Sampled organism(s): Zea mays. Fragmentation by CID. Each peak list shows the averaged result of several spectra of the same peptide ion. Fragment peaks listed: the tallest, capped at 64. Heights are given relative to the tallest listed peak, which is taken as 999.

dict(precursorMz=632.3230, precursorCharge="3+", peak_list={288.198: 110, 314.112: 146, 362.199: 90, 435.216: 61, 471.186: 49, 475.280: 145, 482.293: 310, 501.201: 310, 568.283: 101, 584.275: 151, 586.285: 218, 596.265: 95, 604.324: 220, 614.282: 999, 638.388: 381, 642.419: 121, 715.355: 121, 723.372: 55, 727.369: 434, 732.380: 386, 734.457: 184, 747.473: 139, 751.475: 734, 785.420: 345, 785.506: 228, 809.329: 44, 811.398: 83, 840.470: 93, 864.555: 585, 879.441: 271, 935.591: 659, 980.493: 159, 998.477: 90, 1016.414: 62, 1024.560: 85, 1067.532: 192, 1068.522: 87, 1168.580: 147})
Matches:
1. HTDFIITSTFQEIAGSK	near certain, 99%
Modified residues: none
Elemental formula: C85H131N21O28
Theoretical neutral mass: 1893.9472 Da
Matched intensity: 46%
Species: Zea mays
Fragment matches:
* 614.282 = b5
* 727.369 = b6
* 732.380 = y7
* 501.201 = b4
* 879.441 = y8
* 604.324 = y6
* 586.285 = a5
* 1067.532 = y10
* 980.493 = y9
* 1168.580 = y11
* 475.280 = y5
* 715.355 = y7-NH3
* 596.265 = b5-H2O
* 362.199 = y4
* 998.477 = b9-H2O
* 1068.522 = y10 13C